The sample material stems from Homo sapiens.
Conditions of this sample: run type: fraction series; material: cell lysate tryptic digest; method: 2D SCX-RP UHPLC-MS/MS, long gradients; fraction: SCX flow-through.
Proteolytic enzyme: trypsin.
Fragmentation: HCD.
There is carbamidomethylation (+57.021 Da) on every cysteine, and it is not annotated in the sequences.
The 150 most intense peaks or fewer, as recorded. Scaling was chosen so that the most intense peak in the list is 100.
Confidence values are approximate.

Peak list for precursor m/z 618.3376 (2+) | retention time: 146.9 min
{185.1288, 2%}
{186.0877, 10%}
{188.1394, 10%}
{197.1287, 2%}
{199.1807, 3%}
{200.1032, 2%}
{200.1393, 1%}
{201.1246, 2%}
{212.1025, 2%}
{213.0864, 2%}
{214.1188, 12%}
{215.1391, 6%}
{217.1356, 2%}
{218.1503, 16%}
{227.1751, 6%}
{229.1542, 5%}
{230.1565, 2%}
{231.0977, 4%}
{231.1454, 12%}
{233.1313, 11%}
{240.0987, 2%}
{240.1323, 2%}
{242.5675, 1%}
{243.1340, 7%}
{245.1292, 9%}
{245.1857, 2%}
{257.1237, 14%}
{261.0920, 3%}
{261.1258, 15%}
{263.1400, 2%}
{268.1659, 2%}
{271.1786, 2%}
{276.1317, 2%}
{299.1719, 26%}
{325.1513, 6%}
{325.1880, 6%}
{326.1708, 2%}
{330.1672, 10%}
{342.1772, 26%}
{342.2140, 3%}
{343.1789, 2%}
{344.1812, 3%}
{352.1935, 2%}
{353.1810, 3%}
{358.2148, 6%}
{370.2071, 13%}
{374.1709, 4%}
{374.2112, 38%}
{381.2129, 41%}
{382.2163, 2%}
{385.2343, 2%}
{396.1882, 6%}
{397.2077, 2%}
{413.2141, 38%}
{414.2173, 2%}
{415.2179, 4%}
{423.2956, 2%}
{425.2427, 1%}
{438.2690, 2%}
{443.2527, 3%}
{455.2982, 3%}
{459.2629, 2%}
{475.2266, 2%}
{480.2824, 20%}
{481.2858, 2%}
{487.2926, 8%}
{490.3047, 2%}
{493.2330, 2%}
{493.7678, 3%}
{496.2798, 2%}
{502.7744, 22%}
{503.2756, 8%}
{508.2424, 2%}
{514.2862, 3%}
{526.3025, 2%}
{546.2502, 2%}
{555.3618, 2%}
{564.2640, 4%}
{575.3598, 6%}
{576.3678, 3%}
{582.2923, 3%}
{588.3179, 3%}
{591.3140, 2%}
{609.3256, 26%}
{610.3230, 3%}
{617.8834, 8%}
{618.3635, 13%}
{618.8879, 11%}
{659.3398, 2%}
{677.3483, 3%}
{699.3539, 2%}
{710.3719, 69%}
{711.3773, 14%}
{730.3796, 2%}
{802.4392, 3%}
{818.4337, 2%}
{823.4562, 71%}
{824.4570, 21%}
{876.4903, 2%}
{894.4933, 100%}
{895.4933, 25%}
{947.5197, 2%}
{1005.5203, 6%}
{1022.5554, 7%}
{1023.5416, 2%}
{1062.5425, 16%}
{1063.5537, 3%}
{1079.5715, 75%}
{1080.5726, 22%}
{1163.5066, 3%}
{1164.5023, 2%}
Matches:
- [+43.0058]-LGQALTEVYAK - 99%
Modified residues: carbamylation on the N-terminus; Chemical formula: C55H90N14O18; Share of listed intensity explained: 71%; From protein: Vigilin (HDLBP, Q00341); Location: 350-360; Taxon: Homo sapiens; Residues whose order the peaks leave open: A10-K11
Fragment ions:
ion	m/z
internal AL	185.1288
internal GQ	186.0877
internal LT-H2O	197.1287
internal QA	200.1032
y2-H2O	200.1393
y2-NH3	201.1246
internal TE-H2O	213.0864
b2	214.1188
internal LT	215.1391
y2	218.1503
internal TE	231.0977
internal GQA	257.1237
internal VY	263.1400
b3-NH3	325.1513
internal LTE-H2O	326.1708
internal TEV	330.1672
b3	342.1772
b3 iso1	343.1789
internal LTE	344.1812
internal GQAL	370.2071
y3	381.2129
y3 iso1	382.2163
b4-NH3	396.1882
b4	413.2141
b4 iso1	414.2173
internal ALTE	415.2179
internal LTEV	443.2527
y4	480.2824
y4 iso1	481.2858
internal TEVY	493.2330
y9-H2O++	502.7744
y9-H2O++ iso1	503.2756
b5	526.3025
y5-H2O	591.3140
y5	609.3256
y6	710.3719
y6 iso1	711.3773
y7	823.4562
y7 iso1	824.4570
y8-H2O	876.4903
y8	894.4933
y8 iso1	895.4933
y9-NH3	1005.5203
y9	1022.5554
y10-NH3	1062.5425
y10-NH3 iso1	1063.5537
y10	1079.5715
y10 iso1	1080.5726